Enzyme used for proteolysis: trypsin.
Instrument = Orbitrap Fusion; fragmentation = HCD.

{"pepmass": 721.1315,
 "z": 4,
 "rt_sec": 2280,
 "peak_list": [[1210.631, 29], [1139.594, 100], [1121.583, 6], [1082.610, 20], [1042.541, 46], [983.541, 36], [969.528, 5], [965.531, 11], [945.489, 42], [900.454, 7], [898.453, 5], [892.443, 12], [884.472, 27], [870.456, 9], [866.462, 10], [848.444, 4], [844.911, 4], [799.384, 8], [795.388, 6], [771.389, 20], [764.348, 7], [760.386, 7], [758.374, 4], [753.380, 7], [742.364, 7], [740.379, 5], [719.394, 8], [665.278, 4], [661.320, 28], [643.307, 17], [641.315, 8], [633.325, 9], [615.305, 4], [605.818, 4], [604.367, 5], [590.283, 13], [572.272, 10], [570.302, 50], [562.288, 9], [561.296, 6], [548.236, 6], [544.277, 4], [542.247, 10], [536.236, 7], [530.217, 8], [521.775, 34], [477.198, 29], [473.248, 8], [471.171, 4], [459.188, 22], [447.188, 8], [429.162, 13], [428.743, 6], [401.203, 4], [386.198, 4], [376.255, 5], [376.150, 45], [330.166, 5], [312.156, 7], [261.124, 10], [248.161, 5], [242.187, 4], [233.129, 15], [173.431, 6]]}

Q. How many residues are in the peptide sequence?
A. 26 residues long.

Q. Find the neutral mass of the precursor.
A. That works out to 2880.497 Da: (m/z − 1.00728) × 4.

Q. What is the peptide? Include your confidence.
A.
- IKTPTDDIVVPYDTIAPPPEDEVKTK: 99%

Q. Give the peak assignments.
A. 233.129 internal PY-CO; 242.187 b2; 248.161 y2; 261.124 internal PY; 312.156 internal DTI-H2O; 330.166 internal DTI; 376.150 internal PYD; 376.255 y3; 386.198 b7++; 401.203 internal DTIA; 429.162 internal PTDD; 471.171 internal PEDE; 473.248 y8++; 477.198 internal PYDT; 521.775 y9++; 536.236 internal PPPED; 542.247 internal PTDDI; 561.296 y10-H2O++; 570.302 y10++; 590.283 internal PYDTI; 604.367 y5; 605.818 y11++; 641.315 internal PTDDIV; 661.320 internal PYDTIA; 665.278 internal PPPEDE; 719.394 y6; 753.380 b7-H2O; 771.389 b7; 848.444 y7; 866.462 b8-H2O; 884.472 b8; 900.454 y16++; 945.489 y8; 965.531 b9-H2O; 983.541 b9; 1042.541 y9; 1082.610 b10; 1121.583 y10-H2O; 1139.594 y10; 1210.631 y11

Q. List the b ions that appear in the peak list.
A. b2, b7, b8, b9 and b10.

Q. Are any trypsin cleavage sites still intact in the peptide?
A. The missed-cleavage count is 2, with no cut after K2 and K24.

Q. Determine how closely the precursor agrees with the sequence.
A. Compared with the calculated m/z (721.1325), the error amounts to -1.4 ppm.

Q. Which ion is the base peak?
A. Ion y10 is the peak at m/z 1139.594: the last 10 residues (PPPEDEVKTK), charge 1+.